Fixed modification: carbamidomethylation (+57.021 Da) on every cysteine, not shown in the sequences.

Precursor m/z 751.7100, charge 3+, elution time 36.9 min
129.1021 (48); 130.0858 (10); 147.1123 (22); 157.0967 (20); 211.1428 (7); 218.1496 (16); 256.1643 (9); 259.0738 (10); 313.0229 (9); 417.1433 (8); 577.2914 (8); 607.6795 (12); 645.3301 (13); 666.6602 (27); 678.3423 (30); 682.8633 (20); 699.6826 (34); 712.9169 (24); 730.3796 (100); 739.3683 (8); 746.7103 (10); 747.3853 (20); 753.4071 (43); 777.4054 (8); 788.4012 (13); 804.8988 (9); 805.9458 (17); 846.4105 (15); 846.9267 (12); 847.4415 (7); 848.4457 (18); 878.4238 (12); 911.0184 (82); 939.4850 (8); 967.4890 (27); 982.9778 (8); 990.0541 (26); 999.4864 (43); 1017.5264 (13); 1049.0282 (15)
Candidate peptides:
1. GVVGGKM(+15.99)DENRFVAVTSSNAAK [99%]
Modified residues: oxidation on M7
Bond coverage: 13 of 21
Taxon: Homo sapiens
Residues the ladder does not order: G1-V2, G4-K6, N10-V13, S17-N19
Matched peaks: {"129.1021": "a2", "130.0858": "y1-NH3", "147.1123": "y1", "157.0967": "b2", "218.1496": "y2", "256.1643": "b3", "577.2914": "y6", "645.3301": "b7", "666.6602": "y19^3+", "678.3423": "y7", "682.8633": "y13^2+", "699.6826": "y20^3+", "730.3796": "p-CH4SO^3+", "747.3853": "y14^2+", "777.4054": "y8", "788.4012": "b15^2+", "804.8988": "y15^2+", "848.4457": "y9", "878.4238": "y16^2+", "967.4890": "y19-CH4SO^2+", "982.9778": "b19^2+", "999.4864": "y19^2+", "1049.0282": "y20^2+"}

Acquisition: The sample was sourced from Homo sapiens. The protease here was trypsin. Fragmentation was done with HCD.